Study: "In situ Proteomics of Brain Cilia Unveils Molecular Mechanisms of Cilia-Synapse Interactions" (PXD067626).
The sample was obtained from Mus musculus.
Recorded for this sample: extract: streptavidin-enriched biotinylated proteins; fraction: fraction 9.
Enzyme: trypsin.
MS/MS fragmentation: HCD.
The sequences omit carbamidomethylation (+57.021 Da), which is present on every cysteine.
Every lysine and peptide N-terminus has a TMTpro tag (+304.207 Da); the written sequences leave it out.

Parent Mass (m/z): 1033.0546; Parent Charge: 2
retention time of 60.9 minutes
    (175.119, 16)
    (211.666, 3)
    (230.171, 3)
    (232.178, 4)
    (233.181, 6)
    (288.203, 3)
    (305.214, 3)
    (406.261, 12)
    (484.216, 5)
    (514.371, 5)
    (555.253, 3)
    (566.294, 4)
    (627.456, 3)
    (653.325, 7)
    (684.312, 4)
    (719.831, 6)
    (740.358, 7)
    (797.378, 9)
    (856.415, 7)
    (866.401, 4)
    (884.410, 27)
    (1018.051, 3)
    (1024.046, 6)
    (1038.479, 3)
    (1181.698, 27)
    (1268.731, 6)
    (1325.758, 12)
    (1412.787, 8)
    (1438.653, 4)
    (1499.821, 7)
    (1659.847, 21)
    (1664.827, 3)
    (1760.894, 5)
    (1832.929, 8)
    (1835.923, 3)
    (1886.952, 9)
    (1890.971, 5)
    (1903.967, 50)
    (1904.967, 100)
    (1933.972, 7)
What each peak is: 884.41 b6 | 1181.70 y11 | 1659.85 y16 | 175.12 y1 | 406.26 b1 | 1325.76 y13 | 797.38 b5 | 1412.79 y14 | 740.36 b4 | 856.42 a6 | 1499.82 y15 | 653.33 b3 | 1024.05 precursor-H2O 2+ | 1268.73 y12 | 1760.89 b15-NH3 | 484.22 internal PGSNQ | 514.37 y4 | 566.29 b2 | 866.40 b6-H2O | 1438.65 b12 | 627.46 y5 | 305.21 cleaved tag | 1038.48 b8 | 555.25 internal PGSNQA | 1664.83 b14 | 288.20 y2
Rank 1: TCSSGSPGSNQALLLLR
Certainty: near certain, 99%
Error: -0.6 ppm; Explained intensity: 51%; Cleavages seen: 12 of 16; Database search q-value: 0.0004; From protein: Leucine-rich PPR motif-containing protein, mitochondrial (Lrpprc, Q6PB66); Protein's organism: Mus musculus; Precursor neutral mass: 2064.095 Da